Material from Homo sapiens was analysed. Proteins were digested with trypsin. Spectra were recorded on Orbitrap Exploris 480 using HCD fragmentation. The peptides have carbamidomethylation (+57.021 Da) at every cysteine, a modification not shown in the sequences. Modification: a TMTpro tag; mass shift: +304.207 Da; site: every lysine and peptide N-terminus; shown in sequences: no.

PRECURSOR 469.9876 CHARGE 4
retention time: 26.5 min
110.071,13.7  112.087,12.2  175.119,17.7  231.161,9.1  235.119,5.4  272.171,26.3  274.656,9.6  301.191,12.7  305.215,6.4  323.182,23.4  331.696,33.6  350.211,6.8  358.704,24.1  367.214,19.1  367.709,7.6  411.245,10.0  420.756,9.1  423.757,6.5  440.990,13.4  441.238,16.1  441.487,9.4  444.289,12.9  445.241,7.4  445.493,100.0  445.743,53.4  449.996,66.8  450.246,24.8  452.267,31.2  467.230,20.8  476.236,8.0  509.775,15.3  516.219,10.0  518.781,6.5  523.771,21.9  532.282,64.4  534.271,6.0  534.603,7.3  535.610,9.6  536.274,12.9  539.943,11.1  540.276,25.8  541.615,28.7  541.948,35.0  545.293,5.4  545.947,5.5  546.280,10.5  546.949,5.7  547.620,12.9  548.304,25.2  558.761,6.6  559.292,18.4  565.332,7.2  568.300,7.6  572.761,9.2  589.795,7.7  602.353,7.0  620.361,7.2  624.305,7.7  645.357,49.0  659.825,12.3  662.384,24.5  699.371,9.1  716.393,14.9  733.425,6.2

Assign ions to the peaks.
445.493 [precursor-H3PO4^4], 532.282 [y9^2], 445.743 [precursor-H3PO4^4 13C], 645.357 [y5-NH3], 331.696 [y5^2], 452.267 [y8^2], 272.171 [y2], 548.304 [y4-NH3], 662.384 [y5], 358.704 [b4-H3PO4^2], 323.182 [y5-NH3^2], 523.771 [b7-H3PO4^2], 467.230 [b6-H3PO4^2], 367.214 [y6^2], 559.292 [b8-H3PO4^2], 175.119 [y1], 716.393 [b4-H3PO4], 110.071 [imm H], 301.191 [b3-H3PO4^2], 659.825 [y12-H3PO4^2], 112.087 [imm R-NH3], 516.219 [b6^2], 411.245 [y3-NH3], 274.656 [y4-NH3^2], 572.761 [b7^2], 231.161 [b1^2], 624.305 [y11-H3PO4^2], 589.795 [y10^2], 565.332 [y4], 423.757 [y7^2], 305.215 [whole tag], 733.425 [y6], 235.119 [internal-PH]

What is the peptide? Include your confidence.
RAS[Phospho]DCGLAPHRPR (confident)

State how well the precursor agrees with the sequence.
A theoretical m/z of 469.9876 puts the error at +0.1 ppm.

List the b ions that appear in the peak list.
b1, b6 and b7.

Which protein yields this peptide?
SH2 domain-containing protein 5 (SH2D5, Q6ZV89), residues 10 to 22.